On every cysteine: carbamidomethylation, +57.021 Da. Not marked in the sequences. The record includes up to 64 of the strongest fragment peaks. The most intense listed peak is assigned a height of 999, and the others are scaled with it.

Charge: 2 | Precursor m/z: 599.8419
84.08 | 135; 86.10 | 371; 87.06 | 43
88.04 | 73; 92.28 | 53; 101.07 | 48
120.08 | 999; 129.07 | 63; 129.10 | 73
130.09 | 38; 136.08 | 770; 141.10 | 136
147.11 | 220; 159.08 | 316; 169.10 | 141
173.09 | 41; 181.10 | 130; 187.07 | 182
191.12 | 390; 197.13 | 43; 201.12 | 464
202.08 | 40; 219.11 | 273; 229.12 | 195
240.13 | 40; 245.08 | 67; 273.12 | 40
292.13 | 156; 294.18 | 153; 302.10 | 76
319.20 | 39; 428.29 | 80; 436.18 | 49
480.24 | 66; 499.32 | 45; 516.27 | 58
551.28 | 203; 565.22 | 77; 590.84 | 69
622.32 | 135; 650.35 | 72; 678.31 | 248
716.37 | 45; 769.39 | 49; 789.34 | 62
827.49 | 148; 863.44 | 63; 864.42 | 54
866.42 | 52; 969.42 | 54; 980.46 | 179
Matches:
1. AGGSVGGTLAPLAK: 90%
PTMs: none | Calculated mass: 1197.6717 Da | Intensity explained: 24% | Cleavages seen: 6 of 13 | Precursor neutral mass: 1197.669 Da | Order not shown by the fragments: A1-G2, G3-S4, G6-L9, P11-A13
Peak annotations:
m/z 84.08: immonium K-NH3
m/z 86.10: immonium L/I
m/z 101.07: a2
m/z 129.07: b2
m/z 129.10: y1-H2O
m/z 130.09: y1-NH3
m/z 147.11: y1
m/z 201.12: y2-NH3
m/z 202.08: int. GGS
m/z 273.12: b4
m/z 428.29: y4
m/z 499.32: y5
m/z 590.84: precursor-H2O(2+)
m/z 827.49: y9
Looks chimeric with: FANSEVAGEFK/2 at m/z 599.79, with b2 219.11, y2 294.18, y4 480.24, y5 551.28, y6 650.35, y8 866.42, y9 980.46

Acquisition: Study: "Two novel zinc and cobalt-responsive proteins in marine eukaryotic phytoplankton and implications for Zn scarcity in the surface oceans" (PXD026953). Sample conditions: organism: Thalassiosira pseudonana; strain: CCMP1335; material: whole cells; treatment: zinc added (no cobalt); time: log phase; medium: EDTA-buffered trace metal seawater medium. Digestion: trypsin. Instrument of acquisition: Q Exactive.